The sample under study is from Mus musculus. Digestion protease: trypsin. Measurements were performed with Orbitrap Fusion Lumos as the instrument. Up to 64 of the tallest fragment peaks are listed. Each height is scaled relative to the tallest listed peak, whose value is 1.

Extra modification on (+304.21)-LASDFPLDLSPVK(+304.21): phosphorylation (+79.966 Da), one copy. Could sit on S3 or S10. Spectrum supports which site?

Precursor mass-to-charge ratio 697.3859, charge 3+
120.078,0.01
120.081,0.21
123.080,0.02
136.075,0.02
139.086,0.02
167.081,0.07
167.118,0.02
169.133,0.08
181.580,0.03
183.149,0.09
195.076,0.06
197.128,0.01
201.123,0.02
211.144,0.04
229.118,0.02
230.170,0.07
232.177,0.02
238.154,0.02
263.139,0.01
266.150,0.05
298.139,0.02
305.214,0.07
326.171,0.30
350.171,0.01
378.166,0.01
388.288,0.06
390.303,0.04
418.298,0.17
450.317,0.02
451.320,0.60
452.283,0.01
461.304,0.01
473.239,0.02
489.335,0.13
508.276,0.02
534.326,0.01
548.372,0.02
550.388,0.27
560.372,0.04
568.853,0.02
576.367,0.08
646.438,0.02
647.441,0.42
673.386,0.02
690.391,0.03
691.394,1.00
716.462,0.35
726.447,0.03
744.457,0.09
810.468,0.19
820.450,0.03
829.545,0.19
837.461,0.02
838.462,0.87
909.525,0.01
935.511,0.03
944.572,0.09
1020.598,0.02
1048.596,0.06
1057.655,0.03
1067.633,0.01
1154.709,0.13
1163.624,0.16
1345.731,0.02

ion(s): b3 at 576.367, b5 at 838.462 and b8 at 1163.624 | fits: S10 | does not fit: S3. The position is S10, as in (+304.21)-LASDFPLDLS(+79.97)PVK(+304.21).

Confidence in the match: very strong
Marked peaks:
immonium F	120.08
PV-CO internal	169.13
PL-CO internal	183.15
PV internal	197.13
LD-CO internal	201.12
PL internal	211.14
LD internal	229.12
intact tag	305.21
PLD internal	326.17
a1	390.30
b1	418.30
y1	451.32
DFPL internal	473.24
b2	489.34
a3	548.37
y2	550.39
b3	576.37
y3	647.44
b4-H2O	673.39
b4	691.39
y4-H3PO4	716.46
a5	810.47
b5-H2O	820.45
y5-H3PO4	829.55
b5	838.46
b6	935.51
y6-H3PO4	944.57
a7	1020.60
b7	1048.60
y7-H3PO4	1057.66
y8-H3PO4	1154.71
b8	1163.62
b10-H3PO4	1345.73